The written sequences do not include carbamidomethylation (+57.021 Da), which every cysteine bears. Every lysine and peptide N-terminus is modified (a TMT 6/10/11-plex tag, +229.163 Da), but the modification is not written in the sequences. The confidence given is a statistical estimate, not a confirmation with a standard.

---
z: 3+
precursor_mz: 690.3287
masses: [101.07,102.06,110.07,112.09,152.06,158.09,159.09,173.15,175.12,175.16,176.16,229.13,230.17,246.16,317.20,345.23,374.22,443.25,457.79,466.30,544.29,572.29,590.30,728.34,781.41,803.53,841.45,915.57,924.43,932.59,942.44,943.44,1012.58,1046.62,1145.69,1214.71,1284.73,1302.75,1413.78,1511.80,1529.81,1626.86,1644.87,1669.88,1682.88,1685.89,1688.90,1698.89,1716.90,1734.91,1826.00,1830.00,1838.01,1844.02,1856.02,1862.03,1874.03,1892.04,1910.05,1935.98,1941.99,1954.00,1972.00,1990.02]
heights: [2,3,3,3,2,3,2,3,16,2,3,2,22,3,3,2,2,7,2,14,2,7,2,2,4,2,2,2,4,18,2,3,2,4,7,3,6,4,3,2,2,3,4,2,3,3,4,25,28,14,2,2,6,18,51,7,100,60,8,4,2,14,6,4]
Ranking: {"SGSES(ph)S(ph)VDQKTVAR": "leaning, 65%", "SGS(ph)ESS(ph)VDQKTVAR": "doubtful, 20%", "SGS(ph)ES(ph)SVDQKTVAR": "doubtful, 5%"}
From protein: Serine/arginine repetitive matrix protein 2 (SRRM2, Q9UQ35)
Protein positions: 1517-1530
Measured neutral mass: 2067.964 Da
Peak labels under the best match: immonium Q (101.07); immonium E (102.06); immonium R-NH3 (112.09); y1-NH3 (158.09); y1 (175.12); y2-NH3 (229.13); tag ion (230.17); y2 (246.16); b1 (317.20); y3 (345.23); b2 (374.22); b3-H2O (443.25); y6 2+ (466.30); b4-H2O (572.29); b4 (590.30); y5 (803.53); y7 (1046.62); y8 (1145.69); y9-H3PO4 (1214.71)

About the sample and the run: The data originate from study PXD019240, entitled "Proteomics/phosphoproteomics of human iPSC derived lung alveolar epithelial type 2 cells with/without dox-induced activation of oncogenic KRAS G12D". The sample was taken from Homo sapiens. Sample details: strain: iPSC line with NKX2-1 GFP and SFTPC tdTomato reporters; material: iPSC-derived alveolar epithelial type 2 cells; genotype: doxycycline-inducible KRAS G12D in AAVS1; extract: phosphopeptide enrichment; tmt mix: doxycycline vs vehicle. enzyme=trypsin. Acquired on Q Exactive HF-X. The software merged each recognised isotope cluster into one peak at charge 1.